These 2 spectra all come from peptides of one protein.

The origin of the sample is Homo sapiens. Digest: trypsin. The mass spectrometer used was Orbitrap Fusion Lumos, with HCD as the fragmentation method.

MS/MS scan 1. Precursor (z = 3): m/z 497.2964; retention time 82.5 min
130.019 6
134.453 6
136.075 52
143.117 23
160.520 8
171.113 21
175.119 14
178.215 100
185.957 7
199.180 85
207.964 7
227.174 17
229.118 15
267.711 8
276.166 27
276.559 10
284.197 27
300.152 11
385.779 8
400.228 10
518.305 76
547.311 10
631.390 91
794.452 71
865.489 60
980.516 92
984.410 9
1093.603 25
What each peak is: y(1) +R at 175.119 | y(2) +T at 276.166 | y(3) +K[+114.0429] at 518.305 | y(4) +L at 631.390 | y(5) +Y at 794.452 | y(6) +A at 865.489 | y(7) +D at 980.516 | y(8) +L at 1093.603 | y(8)^2 at 547.311 | b(2) +IL at 227.174 | b(3) +G at 284.197 | a(2) at 199.180 | int LG-CO at 143.117 | int LG at 171.113 | int LD at 229.118 | imm(Y) at 136.075
Matches:
* ILGLLDAYLK[+114.0429]TR	99%

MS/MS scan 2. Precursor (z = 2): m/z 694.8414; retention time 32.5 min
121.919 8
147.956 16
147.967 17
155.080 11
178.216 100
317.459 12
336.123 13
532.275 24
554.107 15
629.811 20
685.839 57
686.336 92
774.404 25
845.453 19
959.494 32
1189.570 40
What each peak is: y(4) at 532.275 | y(5) +K[+114.0429] at 774.404 | y(6) +A at 845.453 | y(7) +N at 959.494 | y(9) +TE at 1189.570 | parent-H2O^2 at 685.839 | parent-NH3^2 at 686.336
Matches:
* QATENAK[+114.0429]EEVR	99%

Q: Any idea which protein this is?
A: Elongation factor 1-gamma (EEF1G, P26641).

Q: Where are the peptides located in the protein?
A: QATENAKEEVR (126-136), ILGLLDAYLKTR (138-149).

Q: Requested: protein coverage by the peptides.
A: 23 out of 437 residues (5%).